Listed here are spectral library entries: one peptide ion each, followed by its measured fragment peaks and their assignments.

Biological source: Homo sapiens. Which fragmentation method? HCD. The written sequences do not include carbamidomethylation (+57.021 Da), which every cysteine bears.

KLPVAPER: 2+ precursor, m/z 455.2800
- 110.072 1
- 116.071 2
- 129.102 59
- 130.087 1
- 136.076 2
- 147.113 2
- 169.133 13 int(PV-CO)
- 175.119 8 y1
- 189.086 1
- 197.128 8 int(PV)
- 197.165 6
- 215.139 29
- 224.175 4 b2-H2O
- 227.102 1 int(PE)
- 242.188 7 b2
- 268.165 2 int(PVA)
- 277.158 1 y5-H2O++
- 334.690 36 y6++
- 369.226 2
- 384.187 4 y3-NH3
- 396.729 1
- 401.215 7 y3
- 405.244 20
- 414.250 4
- 440.268 2
- 441.265 2
- 464.965 1
- 465.960 7
- 472.252 24 y4
- 474.278 2
- 475.289 2
- 571.319 14 y5
- 668.373 100 y6
- 719.418 1
- 781.461 11 y7
- 852.953 1
Confidence: 99%

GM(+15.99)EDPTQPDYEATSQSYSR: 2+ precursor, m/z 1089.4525
- 113.542 3
- 121.108 3
- 124.039 3
- 201.725 3
- 205.064 12 b2
- 216.135 3
- 224.249 3
- 262.152 4 y2
- 309.156 10 int(PTQ-H2O)
- 315.415 3
- 316.098 3 b3-H2O
- 327.167 22 int(PTQ)
- 342.286 3
- 363.091 3
- 449.135 16 b4
- 504.563 4
- 512.246 4 y4
- 647.232 6 b6
- 694.276 5
- 711.285 6
- 727.332 6 y6
- 757.298 5
- 758.270 6 b7-NH3
- 775.289 36 b7
- 828.384 4 y7
- 857.363 4
- 865.389 23 y15++
- 865.885 31 y15++ isotope
- 899.420 11 y8
- 1028.454 5 y9
- 1191.522 15 y10
- 1385.599 5 y12-H2O
- 1403.611 100 y12
- 1532.686 4
- 1730.791 5
- 1875.065 4
Confidence: 99%

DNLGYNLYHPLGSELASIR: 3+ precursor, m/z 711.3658
- 110.072 14 H immonium
- 117.103 3
- 129.102 12
- 136.076 12 Y immonium
- 143.118 5 int(LG-CO)
- 171.113 5 int(LG)
- 173.129 6
- 175.119 10 y1
- 183.149 5
- 185.056 14
- 195.040 8
- 200.140 6 int(NL-CO)
- 202.082 12 a2
- 212.067 10 b2-H2O
- 213.051 10 b2-NH3
- 218.114 10
- 226.119 6
- 228.134 16 int(NL)
- 230.078 72 b2
- 288.203 29 y2
- 297.156 3
- 298.140 3
- 299.172 6
- 301.131 9 int(YH)
- 310.140 6
- 315.167 9 a3
- 331.197 3
- 335.135 9 int(GYN)
- 343.161 10 b3
- 383.156 9 b4-NH3
- 391.199 5 int(YNL)
- 414.214 5 int(LYH)
- 446.273 5 y4
- 448.224 9
- 521.798 9 y10++
- 528.258 6 int(NLYH)
- 559.357 8 y5
- 581.325 10 y11-H2O++
- 590.326 11 y11++
- 663.319 5
- 703.348 12
- 748.340 13
- 753.297 6
- 753.887 9
- 785.424 16 y14++
- 810.420 6
- 832.452 15 y8
- 861.427 9
- 866.382 5
- 866.952 17 y15++
- 895.468 47 y16++
- 907.417 8
- 917.466 3
- 945.536 8 y9
- 952.007 14 y17++
- 952.995 18
- 994.446 5
- 1042.591 100 y10
- 1123.495 6
- 1179.647 20 y11
- 1181.631 7
- 1188.599 6
- 1342.705 6 y12
- 1506.758 3
Confidence: 99%

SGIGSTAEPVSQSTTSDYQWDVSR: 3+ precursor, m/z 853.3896
- 136.075 22 Y immonium
- 169.133 16 int(PV-CO)
- 175.119 15 y1
- 187.144 24
- 197.128 14 int(PV)
- 215.138 15
- 216.097 21 int(SQ)
- 234.144 9
- 243.108 30
- 258.144 16 b3
- 261.155 13
- 262.150 50 y2
- 284.159 9 int(PVS)
- 315.166 19 b4
- 342.176 19
- 361.218 39 y3
- 390.196 10
- 394.206 10
- 402.195 8 b5
- 412.216 22 int(PVSQ)
- 413.212 16
- 450.225 9
- 476.245 48 y4
- 499.251 12 int(PVSQS)
- 538.261 16
- 556.272 19 b7-H2O
- 564.275 8
- 574.281 9 b7
- 582.286 9
- 662.324 100 y5
- 667.304 24
- 675.326 10 a8
- 683.327 9
- 684.325 13
- 685.312 49 b8-H2O
- 693.328 9
- 703.322 49 b8
- 720.875 8
- 728.877 14
- 729.361 10
- 729.886 14
- 741.447 12
- 743.465 13
- 745.882 15
- 746.374 10
- 790.381 62 y6
- 794.374 13
- 800.374 13 b9
- 807.410 47
- 820.421 11
- 881.435 12 b10-H2O
- 899.444 34 b10
- 903.400 16
- 910.415 27
- 928.427 26 y16++
- 953.444 63 y7
- 1068.472 55 y8
- 1114.538 10 b12
- 1155.505 81 y9
- 1183.554 9 b13-H2O
- 1256.552 66 y10
- 1357.595 23 y11
- 1408.605 16
- 1444.631 32 y12
Confidence: 99%

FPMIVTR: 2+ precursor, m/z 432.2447
- 120.082 42 F immonium
- 129.103 3
- 136.077 2
- 147.114 2
- 153.103 11
- 175.120 9 y1
- 201.107 23 int(PM-CO)
- 201.124 3 int(VT)
- 208.954 6
- 210.951 7
- 217.135 27 a2
- 229.101 21 int(PM)
- 245.130 16 b2
- 259.141 5 y2-NH3
- 276.168 5 y2
- 283.061 1
- 312.944 1
- 313.073 1
- 320.921 2
- 322.918 1
- 330.954 2
- 334.709 1
- 337.072 2
- 340.949 1
- 342.186 5 int(PMI)
- 345.978 1
- 358.159 1 b3-H2O
- 358.210 2 y3-NH3
- 358.711 96 y6++
- 361.026 2
- 375.237 31 y3
- 376.170 3 b3
- 461.262 1 a4
- 488.321 75 y4
- 489.258 1 b4
- 534.346 2
- 619.362 100 y5
- 716.414 38 y6
Confidence: 99%

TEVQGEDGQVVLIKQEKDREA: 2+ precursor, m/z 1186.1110
- 109.101 4
- 113.096 9
- 203.102 4 a2
- 209.660 65
- 209.666 42
- 228.134 15 int(VQ)
- 231.097 40 b2
- 257.124 10
- 276.155 8
- 330.165 20 b3
- 386.203 12 int(KQE)
- 387.187 13
- 404.213 25
- 430.155 8 int(QGED)
- 458.224 14 b4
- 515.246 4 b5
- 529.225 7
- 626.278 4 b6-H2O
- 644.287 10 b6
- 697.277 4
- 714.304 9
- 741.303 3 b7-H2O
- 747.397 4
- 759.315 21 b7
- 796.345 3
- 813.371 4
- 814.375 4
- 833.362 4
- 926.382 13 b9-H2O
- 944.394 25 b9
- 948.986 10 y17-NH3++
- 979.013 3
- 985.502 9 y8-H2O
- 986.489 79 y8-NH3
- 1003.516 48 y8
- 1013.012 8 y18-NH3++
- 1013.516 11 y18-NH3++ isotope
- 1025.450 13 b10-H2O
- 1043.463 35 b10
- 1058.045 4
- 1062.549 9 y19-NH3++
- 1071.559 8
- 1099.572 32 y9-NH3
- 1116.602 21 y9
- 1124.517 5 b11-H2O
- 1142.530 21 b11
- 1168.590 13
- 1177.100 42 precursor-H2O++
- 1177.601 100 precursor-NH3++
- 1211.670 4 y10-H2O
- 1212.657 48 y10-NH3
- 1229.684 29 y10
- 1255.613 19 b12
- 1311.726 39 y11-NH3
- 1328.751 22 y11
- 1368.698 13 b13
- 1410.797 19 y12-NH3
- 1427.816 11 y12
- 1595.870 13 y14-NH3
- 1612.895 11 y14
- 1710.895 11 y15-NH3
- 1727.924 9 y15
- 1896.958 11 y17-NH3
- 1913.983 3 y17
Confidence: 99%